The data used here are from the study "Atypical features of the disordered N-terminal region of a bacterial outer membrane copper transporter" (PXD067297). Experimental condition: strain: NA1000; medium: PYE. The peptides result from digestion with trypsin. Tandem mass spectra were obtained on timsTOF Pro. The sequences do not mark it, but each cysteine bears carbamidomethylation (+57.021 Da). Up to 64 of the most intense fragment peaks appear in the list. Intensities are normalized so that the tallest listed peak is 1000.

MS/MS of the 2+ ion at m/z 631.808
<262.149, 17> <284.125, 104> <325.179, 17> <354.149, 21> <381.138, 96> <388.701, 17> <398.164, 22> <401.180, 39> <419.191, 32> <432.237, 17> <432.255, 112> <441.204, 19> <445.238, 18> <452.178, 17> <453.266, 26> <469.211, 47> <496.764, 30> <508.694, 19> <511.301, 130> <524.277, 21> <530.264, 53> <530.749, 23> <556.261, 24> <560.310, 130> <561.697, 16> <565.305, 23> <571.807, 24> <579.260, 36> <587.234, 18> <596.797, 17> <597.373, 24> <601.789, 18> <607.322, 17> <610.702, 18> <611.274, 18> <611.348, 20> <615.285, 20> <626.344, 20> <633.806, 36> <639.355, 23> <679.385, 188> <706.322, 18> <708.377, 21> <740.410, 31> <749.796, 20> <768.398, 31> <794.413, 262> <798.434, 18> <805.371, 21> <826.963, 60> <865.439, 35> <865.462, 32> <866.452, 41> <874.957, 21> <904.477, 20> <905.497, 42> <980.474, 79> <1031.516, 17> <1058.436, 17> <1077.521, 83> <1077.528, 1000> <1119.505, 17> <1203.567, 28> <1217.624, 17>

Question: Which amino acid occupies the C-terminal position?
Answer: Arginine, R.

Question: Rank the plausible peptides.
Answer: ANPDAYAQAVSR (confidence 99%)

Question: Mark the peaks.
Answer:
| m/z | ion |
|---|---|
| 262.149 | y2+ |
| 432.255 | y4+ |
| 560.310 | y5+ |
| 794.413 | y7+ |
| 980.474 | y9+ |
| 1077.528 | y10+ |
| 398.164 | b4+ |
| 388.701 | y7-H2O++ |
| 530.264 | y10-H2O++ |
| 530.749 | y10-NH3++ |
| 381.138 | b4-NH3+ |
| 452.178 | b5-NH3+ |
| 284.125 | internal PDA |

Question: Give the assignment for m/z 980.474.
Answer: It is y9+ at m/z 980.474: the last 9 residues (DAYAQAVSR), charge 1+.

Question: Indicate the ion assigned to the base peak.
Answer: The ion at m/z 1077.528 is y10+, corresponding to the last 10 residues (PDAYAQAVSR), charge 1+.

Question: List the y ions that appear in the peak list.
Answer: y2, y4, y5, y7, y9 and y10.

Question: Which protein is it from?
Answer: Phosphoserine phosphatase (CCNA_02182, A0A0H3C974), residues 16 to 27.